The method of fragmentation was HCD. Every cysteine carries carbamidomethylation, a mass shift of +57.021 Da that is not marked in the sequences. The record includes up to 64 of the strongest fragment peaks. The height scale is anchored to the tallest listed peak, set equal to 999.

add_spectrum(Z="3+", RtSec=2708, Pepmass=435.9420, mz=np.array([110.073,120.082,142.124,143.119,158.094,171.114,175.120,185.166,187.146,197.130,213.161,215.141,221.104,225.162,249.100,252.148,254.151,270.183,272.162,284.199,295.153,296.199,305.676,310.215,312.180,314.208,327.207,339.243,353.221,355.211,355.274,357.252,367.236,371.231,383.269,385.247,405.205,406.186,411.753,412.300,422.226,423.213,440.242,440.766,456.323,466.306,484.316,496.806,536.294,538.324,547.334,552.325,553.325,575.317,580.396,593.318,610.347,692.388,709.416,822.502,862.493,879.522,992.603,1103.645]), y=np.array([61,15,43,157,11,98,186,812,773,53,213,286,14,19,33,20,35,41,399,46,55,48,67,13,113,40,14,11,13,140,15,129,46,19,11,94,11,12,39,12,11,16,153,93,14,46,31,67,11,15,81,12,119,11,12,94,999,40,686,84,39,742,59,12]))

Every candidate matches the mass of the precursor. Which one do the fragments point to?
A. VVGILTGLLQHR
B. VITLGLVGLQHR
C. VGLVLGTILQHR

B - VITLGLVGLQHR.

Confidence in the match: near certain
Fragment assignments: 175.120 y1+ +R, 312.180 y2+ +H, 440.242 y3+ +Q, 553.325 y4+ +L, 610.347 y5+ +G, 305.676 y5++, 709.416 y6+ +V, 355.211 y6++, 822.502 y7+ +L, 411.753 y7++, 879.522 y8+ +G, 992.603 y9+ +L, 496.806 y9++, 547.334 y10++ +T, 213.161 b2+ +VI, 314.208 b3+ +T, 484.316 b5+ +LG, 158.094 y1-NH3+, 295.153 y2-NH3+, 422.226 y3-H2O+, 423.213 y3-NH3+, 536.294 y4-NH3+, 593.318 y5-NH3+, 692.388 y6-NH3+, 862.493 y8-NH3+, 538.324 y10-H2O++, 296.199 b3-H2O+, 466.306 b5-H2O+, 185.166 a2+, 456.323 a5+, 143.119 int(LG-CO), 171.114 int(LG), 187.146 int(IT-CO), 197.130 int(IT-H2O), 215.141 int(IT), 254.151 int(TLG-H2O), 270.183 int(GLV), 272.162 int(TLG), 284.199 int(LGL), 327.207 int(GLVG), 383.269 int(LGLV), 385.247 int(ITLG), 110.073 Imm-H